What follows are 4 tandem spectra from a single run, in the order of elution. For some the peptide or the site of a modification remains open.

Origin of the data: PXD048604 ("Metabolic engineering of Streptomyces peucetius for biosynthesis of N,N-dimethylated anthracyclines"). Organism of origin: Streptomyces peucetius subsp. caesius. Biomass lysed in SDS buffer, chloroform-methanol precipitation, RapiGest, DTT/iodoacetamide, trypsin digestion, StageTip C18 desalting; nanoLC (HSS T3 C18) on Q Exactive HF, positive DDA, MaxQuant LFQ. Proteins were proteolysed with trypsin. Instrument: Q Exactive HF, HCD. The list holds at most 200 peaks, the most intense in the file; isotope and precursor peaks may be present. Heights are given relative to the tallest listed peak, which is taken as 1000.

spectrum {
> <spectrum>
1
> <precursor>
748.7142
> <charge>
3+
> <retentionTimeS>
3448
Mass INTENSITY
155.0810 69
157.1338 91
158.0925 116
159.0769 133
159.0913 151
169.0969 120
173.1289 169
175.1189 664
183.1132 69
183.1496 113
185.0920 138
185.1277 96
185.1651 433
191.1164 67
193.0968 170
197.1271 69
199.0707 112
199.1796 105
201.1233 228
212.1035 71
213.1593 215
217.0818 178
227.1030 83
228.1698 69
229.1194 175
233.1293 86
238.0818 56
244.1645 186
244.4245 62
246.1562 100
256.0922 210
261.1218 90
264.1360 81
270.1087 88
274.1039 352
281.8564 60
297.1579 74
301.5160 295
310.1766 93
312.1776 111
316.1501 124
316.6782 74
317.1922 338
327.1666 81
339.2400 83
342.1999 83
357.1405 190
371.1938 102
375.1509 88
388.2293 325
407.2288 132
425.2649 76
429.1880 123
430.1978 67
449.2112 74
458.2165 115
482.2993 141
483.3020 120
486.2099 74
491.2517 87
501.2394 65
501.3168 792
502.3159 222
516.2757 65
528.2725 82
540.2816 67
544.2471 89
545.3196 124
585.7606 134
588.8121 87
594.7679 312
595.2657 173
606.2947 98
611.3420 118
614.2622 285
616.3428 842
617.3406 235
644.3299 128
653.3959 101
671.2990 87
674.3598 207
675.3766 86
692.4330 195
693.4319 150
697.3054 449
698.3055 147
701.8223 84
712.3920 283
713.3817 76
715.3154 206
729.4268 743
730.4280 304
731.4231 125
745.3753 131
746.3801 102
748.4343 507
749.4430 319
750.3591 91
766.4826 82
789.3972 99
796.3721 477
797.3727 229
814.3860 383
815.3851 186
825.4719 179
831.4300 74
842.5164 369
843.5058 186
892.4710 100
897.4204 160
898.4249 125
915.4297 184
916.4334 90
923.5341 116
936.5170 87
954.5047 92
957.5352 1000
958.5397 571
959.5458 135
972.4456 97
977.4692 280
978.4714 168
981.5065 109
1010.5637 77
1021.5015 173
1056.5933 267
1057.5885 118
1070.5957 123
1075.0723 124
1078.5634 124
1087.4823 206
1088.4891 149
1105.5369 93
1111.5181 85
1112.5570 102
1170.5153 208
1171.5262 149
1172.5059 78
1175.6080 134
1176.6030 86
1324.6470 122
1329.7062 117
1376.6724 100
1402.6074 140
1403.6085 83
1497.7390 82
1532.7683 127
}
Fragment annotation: 175.1189 -> y1 +R, 246.1562 -> y2 +A, 317.1922 -> y3 +A, 388.2293 -> y4 +A, 501.3168 -> y5 +L, 616.3428 -> y6 +D, 729.4268 -> y7 +L, 842.5164 -> y8 +L, 957.5352 -> y9 +D, 1056.5933 -> y10 +V, 1329.7062 -> y13 +GDT, 429.1880 -> b3 +YAH[Carbamidomethyl], 486.2099 -> b4 +G, 614.2622 -> b6 +GA, 715.3154 -> b7 +T, 814.3860 -> b8 +V, 915.4297 -> b9 +T, 458.2165 -> b9++, 972.4456 -> b10 +G, 1087.4823 -> b11 +D, 544.2471 -> b11++, 594.7679 -> b12++ +T, 1402.6074 -> b14 +VD, 701.8223 -> b14++, 158.0925 -> y1-NH3, 712.3920 -> y7-NH3, 825.4719 -> y8-NH3, 697.3054 -> b7-H2O, 796.3721 -> b8-H2O, 897.4204 -> b9-H2O, 449.2112 -> b9-H2O++, 1170.5153 -> b12-H2O, 585.7606 -> b12-H2O++, 157.1338 -> internal LA-CO, 159.0769 -> internal TG, 173.1289 -> internal TV-CO, 183.1132 -> internal TV-H2O, 185.1277 -> internal LA, 199.0707 -> internal DT-H2O, 201.1233 -> internal TV, 217.0818 -> internal DT, 229.1194 -> internal DL, 256.0922 -> internal TGD-H2O, 274.1039 -> internal TGD, 316.1501 -> internal DTV, 342.1999 -> internal DLL, 371.1938 -> internal DLAA, 375.1509 -> internal TGDT, 502.3159 -> y5 isotope, 595.2657 -> b12++ isotope, 617.3406 -> y6 isotope, 698.3055 -> b7-H2O isotope, 730.4280 -> y7 isotope, 797.3727 -> b8-H2O isotope, 815.3851 -> b8 isotope, 898.4249 -> b9-H2O isotope, 916.4334 -> b9 isotope, 958.5397 -> y9 isotope, 959.5458 -> y9 2nd isotope, 1057.5885 -> y10 isotope, 1088.4891 -> b11 isotope, 1171.5262 -> b12-H2O isotope, 1403.6085 -> b14 isotope
Peptide call: YAH[Carbamidomethyl]GGATVTGDTVDLLDLAAAR, 0.50; or [Carbamidomethyl]-YAHGGATVTGDTVDLLDLAAAR, 0.15
The doubt is over which residue is modified.
Precursor neutral mass: 2243.121 Da

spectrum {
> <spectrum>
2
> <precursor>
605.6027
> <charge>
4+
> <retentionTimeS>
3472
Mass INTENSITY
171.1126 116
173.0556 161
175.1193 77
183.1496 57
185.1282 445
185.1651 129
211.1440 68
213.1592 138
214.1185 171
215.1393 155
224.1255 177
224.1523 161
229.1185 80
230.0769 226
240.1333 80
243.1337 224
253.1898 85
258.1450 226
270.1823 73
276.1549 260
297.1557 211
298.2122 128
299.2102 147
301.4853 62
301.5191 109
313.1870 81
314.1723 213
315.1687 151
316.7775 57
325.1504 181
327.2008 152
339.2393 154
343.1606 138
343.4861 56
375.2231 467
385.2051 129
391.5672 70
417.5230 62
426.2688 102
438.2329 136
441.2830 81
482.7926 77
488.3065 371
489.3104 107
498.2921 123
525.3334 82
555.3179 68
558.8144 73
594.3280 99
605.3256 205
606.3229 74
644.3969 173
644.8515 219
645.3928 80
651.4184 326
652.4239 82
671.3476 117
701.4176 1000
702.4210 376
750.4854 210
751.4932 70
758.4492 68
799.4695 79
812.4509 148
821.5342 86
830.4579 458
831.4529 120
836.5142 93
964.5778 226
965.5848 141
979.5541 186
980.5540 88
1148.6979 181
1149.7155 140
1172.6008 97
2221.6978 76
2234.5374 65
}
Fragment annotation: 276.1549 -> y2 +EK, 375.2231 -> y3 +V, 488.3065 -> y4 +I, 644.3969 -> y6 +GV, 701.4176 -> y7 +G, 830.4579 -> y8 +E, 1172.6008 -> y12, 185.1282 -> b2 +LA, 298.2122 -> b3 +L, 498.2921 -> b5 +EA, 836.5142 -> b8 +PLK, 964.5778 -> b9 +Q, 482.7926 -> b9++, 1148.6979 -> b11 +IA, 258.1450 -> y2-H2O, 812.4509 -> y8-H2O, 171.1126 -> internal AV, 173.0556 -> internal N[Deamidated]G, 183.1496 -> internal PL-CO, 185.1651 -> internal VI-CO, 211.1440 -> internal PL, 213.1592 -> internal VI, 214.1185 -> internal GGV, 215.1393 -> internal LE-CO, 229.1185 -> internal VE, 230.0769 -> internal N[Deamidated]GG, 243.1337 -> internal LE, 270.1823 -> internal GVI, 313.1870 -> internal QIA, 314.1723 -> internal ALE, 327.2008 -> internal GGVI, 339.2393 -> internal PLK, 343.1606 -> internal AVN[Deamidated]G, 385.2051 -> internal ALEA, 441.2830 -> internal KQIA, 651.4184 -> internal PLKQIA, 489.3104 -> y4 isotope, 652.4239 -> internal PLKQIA isotope, 702.4210 -> y7 isotope, 965.5848 -> b9 isotope
Peptide call: LALEAPLKQIAVN[Deamidated]GGLEGGVIVEK, 0.90
Protein's organism: Streptomyces peucetius
Precursor neutral mass: 2418.382 Da

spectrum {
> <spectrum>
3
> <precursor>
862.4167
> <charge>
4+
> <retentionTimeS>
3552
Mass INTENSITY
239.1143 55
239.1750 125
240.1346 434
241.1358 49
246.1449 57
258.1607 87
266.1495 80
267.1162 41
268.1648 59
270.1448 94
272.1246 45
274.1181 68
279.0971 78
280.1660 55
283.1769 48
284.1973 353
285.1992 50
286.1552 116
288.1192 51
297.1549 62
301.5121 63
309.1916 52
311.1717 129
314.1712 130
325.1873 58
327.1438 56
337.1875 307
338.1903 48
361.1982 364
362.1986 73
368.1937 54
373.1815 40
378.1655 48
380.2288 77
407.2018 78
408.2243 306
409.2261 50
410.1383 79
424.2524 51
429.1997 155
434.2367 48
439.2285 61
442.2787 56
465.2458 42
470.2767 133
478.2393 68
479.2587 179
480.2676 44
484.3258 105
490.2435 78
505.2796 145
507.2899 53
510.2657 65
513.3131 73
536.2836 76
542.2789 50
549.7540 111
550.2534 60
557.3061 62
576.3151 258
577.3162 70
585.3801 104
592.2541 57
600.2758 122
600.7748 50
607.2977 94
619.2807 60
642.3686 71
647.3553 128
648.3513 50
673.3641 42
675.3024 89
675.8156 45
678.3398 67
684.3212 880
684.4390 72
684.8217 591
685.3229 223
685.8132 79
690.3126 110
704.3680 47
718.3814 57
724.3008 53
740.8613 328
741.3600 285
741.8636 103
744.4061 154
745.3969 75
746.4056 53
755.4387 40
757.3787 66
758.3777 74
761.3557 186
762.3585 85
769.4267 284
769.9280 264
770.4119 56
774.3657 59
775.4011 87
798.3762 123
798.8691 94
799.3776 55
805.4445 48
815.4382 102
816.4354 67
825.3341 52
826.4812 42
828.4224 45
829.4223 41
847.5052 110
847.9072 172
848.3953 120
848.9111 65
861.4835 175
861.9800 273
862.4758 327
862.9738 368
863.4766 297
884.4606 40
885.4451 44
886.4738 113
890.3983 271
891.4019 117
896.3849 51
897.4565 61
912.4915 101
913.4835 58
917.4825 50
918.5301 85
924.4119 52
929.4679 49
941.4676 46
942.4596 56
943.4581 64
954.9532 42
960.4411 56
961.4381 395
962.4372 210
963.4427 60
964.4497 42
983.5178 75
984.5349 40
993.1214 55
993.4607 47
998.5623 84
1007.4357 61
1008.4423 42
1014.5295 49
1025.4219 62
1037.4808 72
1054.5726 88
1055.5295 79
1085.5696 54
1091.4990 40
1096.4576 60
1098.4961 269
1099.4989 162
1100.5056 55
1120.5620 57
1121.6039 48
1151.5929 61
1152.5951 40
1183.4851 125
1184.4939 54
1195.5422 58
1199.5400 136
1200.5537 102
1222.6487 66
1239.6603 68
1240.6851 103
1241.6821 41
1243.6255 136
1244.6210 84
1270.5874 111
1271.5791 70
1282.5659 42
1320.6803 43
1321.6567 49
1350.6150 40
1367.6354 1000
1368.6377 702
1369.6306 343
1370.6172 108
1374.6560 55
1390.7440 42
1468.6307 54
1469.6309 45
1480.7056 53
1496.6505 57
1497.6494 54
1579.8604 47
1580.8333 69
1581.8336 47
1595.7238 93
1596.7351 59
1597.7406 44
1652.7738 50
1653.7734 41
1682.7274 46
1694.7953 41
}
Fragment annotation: 361.1982 -> y2 +WR, 490.2435 -> y3 +E, 619.2807 -> y4 +E, 690.3126 -> y5 +A, 761.3557 -> y6 +A, 890.3983 -> y7 +E, 961.4381 -> y8 +A, 1098.4961 -> y9 +H, 549.7540 -> y9++, 1199.5400 -> y10 +T, 600.2758 -> y10++, 1270.5874 -> y11 +A, 1367.6354 -> y12 +P, 684.3212 -> y12++, 1480.7056 -> y13 +I, 740.8613 -> y13++, 1595.7238 -> y14 +D, 798.3762 -> y14++, 1694.7953 -> y15 +V, 847.9072 -> y15++, 897.4565 -> y16++ +V, 954.9532 -> y17++ +D, 284.1973 -> b3 +ALV, 470.2767 -> b4 +W, 557.3061 -> b5 +S, 757.3787 -> b7 +AE, 828.4224 -> b8 +A, 929.4679 -> b9 +T, 1243.6255 -> b12 +KGE, 1374.6560 -> b13 +M, 1652.7738 -> b15 +YD, 1350.6150 -> y12-NH3, 675.3024 -> y12-H2O++, 675.8156 -> y12-NH3++, 442.2787 -> a4, 239.1143 -> internal TH, 258.1607 -> internal VW-CO, 270.1448 -> internal PAT, 272.1246 -> internal AEA, 274.1181 -> internal WS, 279.0971 -> internal YD, 286.1552 -> internal VW, 288.1192 -> internal SAE, 314.1712 -> internal DVV, 378.1655 -> internal YDV, 407.2018 -> internal PATH, 410.1383 -> internal MYD, 429.1997 -> internal DVVD, 478.2393 -> internal PATHA, 285.1992 -> b3 isotope, 362.1986 -> y2 isotope, 550.2534 -> y9++ isotope, 600.7748 -> y10++ isotope, 684.8217 -> y12++ isotope, 685.3229 -> y12++ 2nd isotope, 741.3600 -> y13++ isotope, 741.8636 -> y13++ 2nd isotope, 758.3777 -> b7 isotope, 762.3585 -> y6 isotope, 829.4223 -> b8 isotope, 891.4019 -> y7 isotope, 962.4372 -> y8 isotope, 963.4427 -> y8 2nd isotope, 964.4497 -> y8 3rd isotope, 1099.4989 -> y9 isotope, 1100.5056 -> y9 2nd isotope, 1200.5537 -> y10 isotope, 1244.6210 -> b12 isotope, 1368.6377 -> y12 isotope, 1369.6306 -> y12 2nd isotope, 1596.7351 -> y14 isotope, 1597.7406 -> y14 2nd isotope, 1653.7734 -> b15 isotope
Peptide call: ALVWSAEATKGEMYDVVDIPATHAEAAEEWR selected as M+1, 0.99
Precursor neutral mass: 3445.638 Da (M+1 peak)

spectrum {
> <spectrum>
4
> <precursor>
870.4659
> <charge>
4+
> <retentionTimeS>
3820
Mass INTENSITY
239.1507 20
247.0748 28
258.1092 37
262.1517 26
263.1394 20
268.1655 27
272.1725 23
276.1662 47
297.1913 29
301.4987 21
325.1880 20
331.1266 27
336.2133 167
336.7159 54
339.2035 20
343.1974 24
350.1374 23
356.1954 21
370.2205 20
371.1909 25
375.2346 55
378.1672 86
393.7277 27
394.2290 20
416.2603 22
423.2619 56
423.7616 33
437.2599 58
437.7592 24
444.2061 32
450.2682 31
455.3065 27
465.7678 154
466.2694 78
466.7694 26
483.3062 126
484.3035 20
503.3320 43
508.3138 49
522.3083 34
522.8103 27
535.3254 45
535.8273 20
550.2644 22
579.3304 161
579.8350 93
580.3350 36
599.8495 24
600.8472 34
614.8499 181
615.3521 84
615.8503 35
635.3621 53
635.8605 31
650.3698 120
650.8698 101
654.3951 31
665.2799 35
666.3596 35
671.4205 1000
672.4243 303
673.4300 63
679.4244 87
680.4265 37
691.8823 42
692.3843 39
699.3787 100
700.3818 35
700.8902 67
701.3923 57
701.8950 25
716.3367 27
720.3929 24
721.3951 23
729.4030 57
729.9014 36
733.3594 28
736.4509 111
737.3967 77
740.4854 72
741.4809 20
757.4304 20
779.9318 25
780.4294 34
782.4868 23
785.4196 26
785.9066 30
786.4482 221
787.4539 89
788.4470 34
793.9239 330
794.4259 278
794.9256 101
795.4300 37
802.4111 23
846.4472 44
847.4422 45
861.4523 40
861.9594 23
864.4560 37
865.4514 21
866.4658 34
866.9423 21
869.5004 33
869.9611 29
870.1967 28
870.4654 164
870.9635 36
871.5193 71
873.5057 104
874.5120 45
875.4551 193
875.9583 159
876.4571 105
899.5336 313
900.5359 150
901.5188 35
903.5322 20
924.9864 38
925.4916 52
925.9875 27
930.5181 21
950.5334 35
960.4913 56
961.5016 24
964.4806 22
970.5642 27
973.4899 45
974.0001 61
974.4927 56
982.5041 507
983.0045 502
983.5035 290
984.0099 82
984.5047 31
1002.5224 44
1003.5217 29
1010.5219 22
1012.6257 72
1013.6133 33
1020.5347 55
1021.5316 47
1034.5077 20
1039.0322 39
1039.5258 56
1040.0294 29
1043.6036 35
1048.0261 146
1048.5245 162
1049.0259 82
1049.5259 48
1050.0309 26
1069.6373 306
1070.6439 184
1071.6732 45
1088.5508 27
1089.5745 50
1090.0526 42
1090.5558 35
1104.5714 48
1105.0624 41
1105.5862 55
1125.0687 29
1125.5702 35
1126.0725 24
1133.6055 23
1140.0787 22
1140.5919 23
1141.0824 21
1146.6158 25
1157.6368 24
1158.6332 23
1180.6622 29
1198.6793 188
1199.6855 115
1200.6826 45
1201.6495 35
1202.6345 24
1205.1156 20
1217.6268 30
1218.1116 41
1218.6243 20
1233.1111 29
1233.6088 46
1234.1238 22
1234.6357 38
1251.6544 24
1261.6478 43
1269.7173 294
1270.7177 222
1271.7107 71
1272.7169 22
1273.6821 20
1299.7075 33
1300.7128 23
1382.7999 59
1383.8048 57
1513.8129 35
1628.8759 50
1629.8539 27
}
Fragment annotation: 276.1662 -> y2 +TR, 375.2346 -> y3 +V, 503.3320 -> y4 +K, 671.4205 -> y6 +PA, 336.2133 -> y6++, 786.4482 -> y7 +D, 393.7277 -> y7++, 899.5336 -> y8 +I, 450.2682 -> y8++, 1012.6257 -> y9 +I, 1069.6373 -> y10 +G, 535.3254 -> y10++, 1198.6793 -> y11 +E, 599.8495 -> y11++, 1269.7173 -> y12 +A, 635.3621 -> y12++, 1382.7999 -> y13 +I, 757.4304 -> y14++ +M, 1628.8759 -> y15 +D, 1010.5219 -> y18++ +EYV, 1039.0322 -> y19++ +G, 1089.5745 -> y20++ +T, 1125.0687 -> y21++ +A, 1217.6268 -> y23++ +NA, 370.2205 -> b3 +VRN, 483.3062 -> b4 +L, 679.4244 -> b6 +PV, 736.4509 -> b7 +G, 873.5057 -> b8 +H, 437.2599 -> b8++, 930.5181 -> b9 +G, 465.7678 -> b9++, 1043.6036 -> b10 +L, 522.3083 -> b10++, 579.3304 -> b11++ +N, 614.8499 -> b12++ +A, 650.3698 -> b13++ +A, 700.8902 -> b14++ +T, 729.4030 -> b15++ +G, 793.9239 -> b16++ +E, 875.4551 -> b17++ +Y, 924.9864 -> b18++ +V, 982.5041 -> b19++ +D, 1048.0261 -> b20++ +M, 1104.5714 -> b21++ +I, 1140.0787 -> b22++ +A, 1233.1111 -> b24++ +EG, 654.3951 -> y6-NH3, 1180.6622 -> y11-H2O, 239.1507 -> b2-NH3, 691.8823 -> b14-H2O++, 720.3929 -> b15-H2O++, 785.4196 -> b16-NH3++, 866.9423 -> b17-NH3++, 973.4899 -> b19-H2O++, 974.0001 -> b19-NH3++, 1039.5258 -> b20-NH3++, 455.3065 -> a4, 869.9611 -> precursor++++, 247.0748 -> internal DM, 258.1092 -> internal AEG, 263.1394 -> internal YV, 297.1913 -> internal PAK, 325.1880 -> internal NLP, 350.1374 -> internal GEY, 356.1954 -> internal GLNA, 371.1909 -> internal IAEG, 378.1672 -> internal YVD, 336.7159 -> y6++ isotope, 394.2290 -> y7++ isotope, 437.7592 -> b8++ isotope, 466.2694 -> b9++ isotope, 466.7694 -> b9++ 2nd isotope, 522.8103 -> b10++ isotope, 535.8273 -> y10++ isotope, 579.8350 -> b11++ isotope, 580.3350 -> b11++ 2nd isotope, 615.3521 -> b12++ isotope, 615.8503 -> b12++ 2nd isotope, 635.8605 -> y12++ isotope, 650.8698 -> b13++ isotope, 672.4243 -> y6 isotope, 673.4300 -> y6 2nd isotope, 680.4265 -> b6 isotope, 692.3843 -> b14-H2O++ isotope, 701.3923 -> b14++ isotope, 701.8950 -> b14++ 2nd isotope, 729.9014 -> b15++ isotope, 787.4539 -> y7 isotope, 794.4259 -> b16++ isotope, 794.9256 -> b16++ 2nd isotope, 795.4300 -> b16++ 3rd isotope, 874.5120 -> b8 isotope, 875.9583 -> b17++ isotope, 876.4571 -> b17++ 2nd isotope, 900.5359 -> y8 isotope, 925.4916 -> b18++ isotope, 925.9875 -> b18++ 2nd isotope, 983.0045 -> b19++ isotope, 983.5035 -> b19++ 2nd isotope, 984.0099 -> b19++ 3rd isotope, 1040.0294 -> b20-NH3++ isotope, 1048.5245 -> b20++ isotope, 1049.0259 -> b20++ 2nd isotope, 1049.5259 -> b20++ 3rd isotope, 1070.6439 -> y10 isotope, 1125.5702 -> y21++ isotope, 1126.0725 -> y21++ 2nd isotope, 1199.6855 -> y11 isotope, 1200.6826 -> y11 2nd isotope, 1233.6088 -> b24++ isotope, 1270.7177 -> y12 isotope, 1271.7107 -> y12 2nd isotope, 1272.7169 -> y12 3rd isotope, 1383.8048 -> y13 isotope
Peptide call: VRNLPVGHGLNAATGEYVDMIAEGIIDPAKVTR selected as M+2, 0.99
Protein's organism: Streptomyces peucetius
Precursor neutral mass: 3477.834 Da (M+2 peak)